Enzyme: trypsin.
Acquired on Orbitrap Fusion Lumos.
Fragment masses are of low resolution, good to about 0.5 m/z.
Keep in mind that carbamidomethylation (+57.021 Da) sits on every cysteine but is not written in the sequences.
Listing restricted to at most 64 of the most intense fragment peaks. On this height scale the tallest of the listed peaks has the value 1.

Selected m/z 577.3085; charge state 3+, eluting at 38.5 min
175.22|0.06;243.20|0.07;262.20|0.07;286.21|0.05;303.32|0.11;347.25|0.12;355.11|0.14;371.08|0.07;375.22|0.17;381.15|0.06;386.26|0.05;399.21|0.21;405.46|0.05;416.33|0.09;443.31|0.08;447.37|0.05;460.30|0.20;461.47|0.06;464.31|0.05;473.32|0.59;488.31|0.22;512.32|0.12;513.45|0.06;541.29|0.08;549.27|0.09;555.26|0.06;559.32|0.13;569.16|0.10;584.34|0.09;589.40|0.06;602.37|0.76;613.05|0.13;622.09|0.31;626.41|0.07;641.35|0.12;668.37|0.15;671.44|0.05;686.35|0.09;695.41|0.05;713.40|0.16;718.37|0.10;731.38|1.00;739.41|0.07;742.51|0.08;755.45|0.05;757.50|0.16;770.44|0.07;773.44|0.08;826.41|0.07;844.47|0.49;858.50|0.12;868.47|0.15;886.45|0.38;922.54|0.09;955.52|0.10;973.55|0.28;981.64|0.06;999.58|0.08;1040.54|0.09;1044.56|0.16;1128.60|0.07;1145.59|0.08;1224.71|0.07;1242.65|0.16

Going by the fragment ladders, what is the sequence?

The precursor, m/z 577.3085 with charge state 3+, has neutral mass 1728.904 Da.

The y ions, taken from the C-terminus, build up from water plus a proton (19.018):
y1 175.22: +156.20 = R
y2 303.32: +128.10 = K/Q
y3 416.33: +113.01 = L/I
y4 473.32: +56.99 = G
y5 602.37: +129.05 = E
y6 731.38: +129.01 = E
y7 844.47: +113.09 = L/I
y8 973.55: +129.08 = E
y9 1044.56: +71.01 = A
y10 1145.59: +101.03 = T
y11 1242.65: +97.06 = P
What is left from the last y ion to MH+: 487.26 = an unresolved gap

b series read N-terminus first; origin at a proton (1.007):
b ion 375.22: +374.21 = an unresolved gap
b ion 488.31: +113.09 = L/I
b ion 686.35: +198.04 = a gap consistent with P + T, or V + V
b ion 757.50: +71.15 = A
b ion 886.45: +128.95 = E
b ion 999.58: +113.13 = L/I
b ion 1128.60: +129.02 = E

Putting the steps together: <gap 374.21>LPTAELEEGL(K/Q)R. This is not a full sequence. Mass does not tell L from I, so L stands for either.

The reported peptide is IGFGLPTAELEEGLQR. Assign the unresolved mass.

374.21 = IGFG (calculated 374.195)
Calculated mass 1728.905 Da; observed 1728.904 Da.

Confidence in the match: 0.99
Assignments: [(175.22, "y(1) +R"), (303.32, "y(2) +Q"), (416.33, "y(3) +L"), (473.32, "y(4) +G"), (602.37, "y(5) +E"), (731.38, "y(6) +E"), (844.47, "y(7) +L"), (973.55, "y(8) +E"), (1044.56, "y(9) +A"), (1145.59, "y(10) +T"), (1242.65, "y(11) +P"), (622.09, "y(11)++"), (375.22, "b(4)"), (488.31, "b(5) +L"), (686.35, "b(7) +PT"), (757.50, "b(8) +A"), (886.45, "b(9) +E"), (999.58, "b(10) +L"), (1128.60, "b(11) +E"), (286.21, "y(2)-NH3"), (399.21, "y(3)-NH3"), (584.34, "y(5)-H2O"), (713.40, "y(6)-H2O"), (826.41, "y(7)-H2O"), (955.52, "y(8)-H2O"), (1224.71, "y(11)-H2O"), (613.05, "y(11)-H2O++"), (668.37, "b(7)-H2O"), (739.41, "b(8)-H2O"), (868.47, "b(9)-H2O"), (981.64, "b(10)-H2O"), (347.25, "a(4)"), (460.30, "a(5)")]